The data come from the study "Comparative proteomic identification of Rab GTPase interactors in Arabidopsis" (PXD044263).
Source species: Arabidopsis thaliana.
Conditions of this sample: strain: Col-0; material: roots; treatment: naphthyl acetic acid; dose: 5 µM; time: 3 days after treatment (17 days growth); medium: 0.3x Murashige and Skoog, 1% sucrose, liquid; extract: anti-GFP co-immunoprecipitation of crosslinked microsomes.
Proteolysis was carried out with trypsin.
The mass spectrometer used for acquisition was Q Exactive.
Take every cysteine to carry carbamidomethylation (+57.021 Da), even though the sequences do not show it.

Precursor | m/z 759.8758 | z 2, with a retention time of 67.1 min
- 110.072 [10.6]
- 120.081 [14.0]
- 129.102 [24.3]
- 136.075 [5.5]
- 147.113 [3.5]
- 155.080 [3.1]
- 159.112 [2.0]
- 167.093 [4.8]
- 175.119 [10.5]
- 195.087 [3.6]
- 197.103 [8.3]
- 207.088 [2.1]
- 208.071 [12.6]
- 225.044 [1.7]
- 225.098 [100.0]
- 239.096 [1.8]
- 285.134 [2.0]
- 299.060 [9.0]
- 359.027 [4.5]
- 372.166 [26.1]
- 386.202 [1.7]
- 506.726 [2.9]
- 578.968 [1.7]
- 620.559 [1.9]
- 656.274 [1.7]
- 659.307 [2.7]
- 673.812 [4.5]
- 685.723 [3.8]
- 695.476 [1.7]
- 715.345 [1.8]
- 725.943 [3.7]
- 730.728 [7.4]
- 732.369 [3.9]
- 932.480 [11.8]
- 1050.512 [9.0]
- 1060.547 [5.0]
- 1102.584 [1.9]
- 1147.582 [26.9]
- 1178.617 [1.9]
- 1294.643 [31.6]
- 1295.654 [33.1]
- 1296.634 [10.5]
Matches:
1. SHFSQSINWSGIR [99%]
Monoisotopic mass: 1517.7375 Da | Error: -0.3 ppm | Matched intensity: 69% | Backbone bonds with an ion: 6 of 12 | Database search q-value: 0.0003
Annotated peaks: 225.10: b2, 1295.65: y11 isotope, 1294.64: y11, 1147.58: y10, 372.17: b3, 120.08: immonium F, 932.48: y8, 110.07: immonium H, 175.12: y1, 197.10: a2, 1060.55: y9, 732.37: y6, 207.09: b2-H2O, 285.13: internal-HF, 715.35: y6-NH3, 656.27: b6-H2O